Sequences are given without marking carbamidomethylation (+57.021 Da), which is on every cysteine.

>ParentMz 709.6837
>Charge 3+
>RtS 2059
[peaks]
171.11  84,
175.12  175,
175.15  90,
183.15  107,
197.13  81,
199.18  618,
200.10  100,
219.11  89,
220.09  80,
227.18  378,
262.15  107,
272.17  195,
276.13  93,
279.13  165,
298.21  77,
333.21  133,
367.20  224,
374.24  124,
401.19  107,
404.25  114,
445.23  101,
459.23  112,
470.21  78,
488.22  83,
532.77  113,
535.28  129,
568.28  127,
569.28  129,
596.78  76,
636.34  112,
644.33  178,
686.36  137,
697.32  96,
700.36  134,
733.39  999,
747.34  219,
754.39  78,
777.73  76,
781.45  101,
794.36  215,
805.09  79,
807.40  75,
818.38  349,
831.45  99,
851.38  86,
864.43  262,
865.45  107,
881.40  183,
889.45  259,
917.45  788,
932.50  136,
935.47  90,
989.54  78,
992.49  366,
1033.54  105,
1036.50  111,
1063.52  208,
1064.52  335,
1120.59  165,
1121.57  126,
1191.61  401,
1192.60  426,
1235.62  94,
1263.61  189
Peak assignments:
mz,ion
333.21,y3
404.25,y4
535.28,y5
636.34,y6
733.39,y7
367.20,y7²⁺
864.43,y8
935.47,y9
992.49,y10
1063.52,y11
747.34,b6
818.38,b7
917.45,b8
459.23,b8²⁺
1064.52,b9
532.77,b9²⁺
568.28,b10²⁺
596.78,b11²⁺
1263.61,b12
1192.60,y12-H2O
889.45,a8
1235.62,a12
171.11,int(AV)
200.10,int(AGA)
219.11,int(FA)
276.13,int(FAG)
488.22,int(PTMAS)
Leading candidate: YNTRPDAVFAGAMPTMASVK
Certainty: 99%
Elemental formula: C93H147N25O28S2
Error: +0.2 ppm
Intensity explained: 53%
Source protein: Dpy-19 like 2 (DPY19L2, M3Y904)
Precursor neutral mass: 2126.029 Da
Order not shown by the fragments: Y1-D6, S18-K20

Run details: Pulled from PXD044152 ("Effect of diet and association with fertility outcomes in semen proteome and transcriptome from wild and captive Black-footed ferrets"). The sample is from Mustela nigripes. Sample details: material: semen (pooled by diet group); method: C18 nanoLC 60 min, Orbitrap Exploris 480, data-dependent acquisition. Proteins were digested with trypsin.